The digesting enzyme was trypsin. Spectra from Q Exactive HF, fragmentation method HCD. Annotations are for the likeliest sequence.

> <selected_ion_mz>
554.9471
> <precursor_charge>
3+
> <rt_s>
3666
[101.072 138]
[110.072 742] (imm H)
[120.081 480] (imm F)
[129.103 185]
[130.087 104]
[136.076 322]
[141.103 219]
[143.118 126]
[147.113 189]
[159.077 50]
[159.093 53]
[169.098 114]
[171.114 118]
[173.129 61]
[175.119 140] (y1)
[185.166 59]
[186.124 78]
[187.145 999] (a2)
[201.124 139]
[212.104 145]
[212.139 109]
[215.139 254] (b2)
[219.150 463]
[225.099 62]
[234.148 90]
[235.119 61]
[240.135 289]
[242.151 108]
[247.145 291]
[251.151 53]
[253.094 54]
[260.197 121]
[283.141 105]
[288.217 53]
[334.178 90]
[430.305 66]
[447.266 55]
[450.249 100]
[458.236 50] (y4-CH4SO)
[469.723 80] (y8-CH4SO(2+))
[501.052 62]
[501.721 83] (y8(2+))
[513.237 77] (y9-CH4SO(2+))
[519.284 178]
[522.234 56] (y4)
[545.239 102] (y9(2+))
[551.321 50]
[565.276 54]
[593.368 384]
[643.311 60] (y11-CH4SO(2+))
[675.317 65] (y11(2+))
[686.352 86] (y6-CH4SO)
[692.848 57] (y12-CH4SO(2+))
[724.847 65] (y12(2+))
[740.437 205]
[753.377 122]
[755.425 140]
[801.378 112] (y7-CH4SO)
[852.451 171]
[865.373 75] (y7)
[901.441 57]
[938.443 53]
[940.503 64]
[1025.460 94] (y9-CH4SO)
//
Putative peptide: TIVFISHDLDEAM(ox)R
Assignment confidence: 90%
Next best: none close
Share of listed intensity explained: 39%
Backbone bonds with an ion: 7 of 13
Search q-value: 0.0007